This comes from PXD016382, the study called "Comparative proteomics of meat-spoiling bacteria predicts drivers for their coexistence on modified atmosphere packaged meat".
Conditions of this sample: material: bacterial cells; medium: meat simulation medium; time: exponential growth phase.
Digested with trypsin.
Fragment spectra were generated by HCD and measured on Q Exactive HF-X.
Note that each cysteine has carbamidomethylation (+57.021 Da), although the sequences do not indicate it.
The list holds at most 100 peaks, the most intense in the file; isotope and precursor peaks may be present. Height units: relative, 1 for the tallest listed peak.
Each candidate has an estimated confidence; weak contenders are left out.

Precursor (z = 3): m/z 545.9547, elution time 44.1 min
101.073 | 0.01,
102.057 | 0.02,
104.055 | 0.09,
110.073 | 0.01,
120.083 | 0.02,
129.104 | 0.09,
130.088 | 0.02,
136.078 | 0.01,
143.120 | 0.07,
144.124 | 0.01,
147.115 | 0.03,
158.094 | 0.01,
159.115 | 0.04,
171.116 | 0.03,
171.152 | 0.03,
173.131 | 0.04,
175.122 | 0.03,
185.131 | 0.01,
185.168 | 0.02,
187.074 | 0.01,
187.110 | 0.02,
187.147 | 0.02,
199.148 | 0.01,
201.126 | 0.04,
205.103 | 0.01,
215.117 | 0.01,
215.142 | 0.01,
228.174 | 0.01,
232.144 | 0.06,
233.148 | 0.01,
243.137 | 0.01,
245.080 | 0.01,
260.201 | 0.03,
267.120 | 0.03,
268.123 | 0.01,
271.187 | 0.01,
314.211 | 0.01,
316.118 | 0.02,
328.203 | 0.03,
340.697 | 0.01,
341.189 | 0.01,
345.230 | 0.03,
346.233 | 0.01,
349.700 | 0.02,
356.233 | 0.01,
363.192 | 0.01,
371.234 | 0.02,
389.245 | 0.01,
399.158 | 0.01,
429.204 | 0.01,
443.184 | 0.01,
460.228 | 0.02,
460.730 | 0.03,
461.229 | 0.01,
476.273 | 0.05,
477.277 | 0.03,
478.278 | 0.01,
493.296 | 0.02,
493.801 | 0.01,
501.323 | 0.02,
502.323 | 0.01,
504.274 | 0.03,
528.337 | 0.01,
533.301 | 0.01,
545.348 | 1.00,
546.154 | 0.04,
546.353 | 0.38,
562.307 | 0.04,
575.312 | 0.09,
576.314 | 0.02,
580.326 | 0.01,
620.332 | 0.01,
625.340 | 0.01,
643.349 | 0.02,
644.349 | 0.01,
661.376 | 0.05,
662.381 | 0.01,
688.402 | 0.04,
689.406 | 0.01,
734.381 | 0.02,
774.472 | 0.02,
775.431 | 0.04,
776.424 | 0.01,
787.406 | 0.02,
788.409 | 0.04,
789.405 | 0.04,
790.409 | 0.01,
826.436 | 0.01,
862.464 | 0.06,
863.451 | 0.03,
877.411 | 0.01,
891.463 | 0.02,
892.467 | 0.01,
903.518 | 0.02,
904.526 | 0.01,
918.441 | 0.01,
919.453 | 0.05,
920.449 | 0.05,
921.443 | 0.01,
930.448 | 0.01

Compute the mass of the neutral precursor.
Mass (neutral) 1634.842 Da, computed as (m/z − 1.00728) × 3.

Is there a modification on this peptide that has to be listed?
No, there is none to report.

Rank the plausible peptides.
VKQGETMSSLADELK
ID confidence: almost certain

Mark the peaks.
y1 147.115
y2 260.201
y3 389.245
y4 504.274
y5 575.312
y6 688.402
y7 775.431
y8 862.464
b2 228.174
b3 356.233
b6 643.349
y1-H2O 129.104
y1-NH3 130.088
y3-H2O 371.234
b6-H2O 625.340
b9-H2O 930.448
int. ADE 316.118
int. LADE 429.204
imm. Q 101.073
imm. E 102.057
imm. M 104.055
y5 isotope 576.314
b6 isotope 644.349
y6 isotope 689.406
Probable second peptide in the scan: RLYEVLENSGLSEK (3+, m/z 546.30): y3 363.192, y5 533.301, b4 562.307, y6 620.332, b5 661.376, y7 734.381